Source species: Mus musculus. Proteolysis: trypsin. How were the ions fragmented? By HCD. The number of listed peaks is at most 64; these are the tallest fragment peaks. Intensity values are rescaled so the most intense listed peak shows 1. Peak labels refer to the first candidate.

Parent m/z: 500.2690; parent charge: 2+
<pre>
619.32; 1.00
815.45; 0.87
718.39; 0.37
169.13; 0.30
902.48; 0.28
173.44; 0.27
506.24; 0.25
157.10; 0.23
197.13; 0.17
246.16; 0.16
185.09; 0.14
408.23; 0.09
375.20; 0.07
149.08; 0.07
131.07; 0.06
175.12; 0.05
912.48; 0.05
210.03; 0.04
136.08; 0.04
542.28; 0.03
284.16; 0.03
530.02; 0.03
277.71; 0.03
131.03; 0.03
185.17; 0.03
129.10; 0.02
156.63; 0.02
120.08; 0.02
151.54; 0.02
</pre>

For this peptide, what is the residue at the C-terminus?
The residue is arginine (R).

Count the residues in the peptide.
Residue count: 9.

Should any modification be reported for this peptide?
Modifications to report: none.

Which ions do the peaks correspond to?
- a(2), 157.10
- PV-CO internal, 169.13
- y(1), 175.12
- b(2), 185.09
- PV internal, 197.13
- y(2), 246.16
- y(3), 375.20
- y(7)^2+, 408.23
- y(4), 506.24
- y(5), 619.32
- y(6), 718.39
- y(7), 815.45
- y(8), 902.48

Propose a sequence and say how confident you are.
1. PSPVLMEAR: 0.99